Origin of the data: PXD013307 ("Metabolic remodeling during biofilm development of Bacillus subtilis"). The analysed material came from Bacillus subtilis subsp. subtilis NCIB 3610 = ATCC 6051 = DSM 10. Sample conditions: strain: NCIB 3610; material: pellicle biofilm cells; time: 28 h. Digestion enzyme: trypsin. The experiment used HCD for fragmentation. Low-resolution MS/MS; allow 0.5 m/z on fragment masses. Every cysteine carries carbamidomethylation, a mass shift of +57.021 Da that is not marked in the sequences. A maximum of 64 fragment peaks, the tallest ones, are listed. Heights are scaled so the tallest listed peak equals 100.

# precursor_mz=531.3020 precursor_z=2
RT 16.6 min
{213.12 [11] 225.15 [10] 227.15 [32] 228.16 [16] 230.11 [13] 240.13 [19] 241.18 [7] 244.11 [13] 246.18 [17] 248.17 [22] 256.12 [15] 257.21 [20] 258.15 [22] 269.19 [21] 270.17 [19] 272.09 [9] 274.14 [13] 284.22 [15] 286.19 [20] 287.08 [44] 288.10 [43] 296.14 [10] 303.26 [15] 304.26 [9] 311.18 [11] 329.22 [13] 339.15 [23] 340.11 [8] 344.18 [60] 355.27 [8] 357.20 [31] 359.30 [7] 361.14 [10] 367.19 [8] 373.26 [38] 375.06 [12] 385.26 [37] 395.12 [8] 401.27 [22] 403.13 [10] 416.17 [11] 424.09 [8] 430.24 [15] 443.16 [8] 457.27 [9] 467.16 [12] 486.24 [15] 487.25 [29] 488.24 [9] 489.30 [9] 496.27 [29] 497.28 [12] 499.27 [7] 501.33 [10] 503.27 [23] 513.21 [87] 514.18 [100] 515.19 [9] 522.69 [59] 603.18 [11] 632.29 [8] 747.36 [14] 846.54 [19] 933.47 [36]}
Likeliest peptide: KSVDESLKR, probability 0.99
Modified residues: none
Formula: C44H80N14O16
Intensity explained: 22%
Backbone bonds with an ion: 7 of 8
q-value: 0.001
Protein: Aldo-keto reductase IolS (iolS, P46336)
Position in protein: 105-113
Organism: Bacillus subtilis
Measured neutral mass: 1060.589 Da
Order not shown by the fragments: K8-R9
Ions assigned: 522.69 is precursor-H2O^2, 287.08 is a3, 933.47 is y8, 503.27 is y4, 286.19 is y2-NH3, 846.54 is y7, 303.26 is y2, 486.24 is y4-NH3, 430.24 is b4, 747.36 is y6, 416.17 is y3, 632.29 is y5, 424.09 is y7^2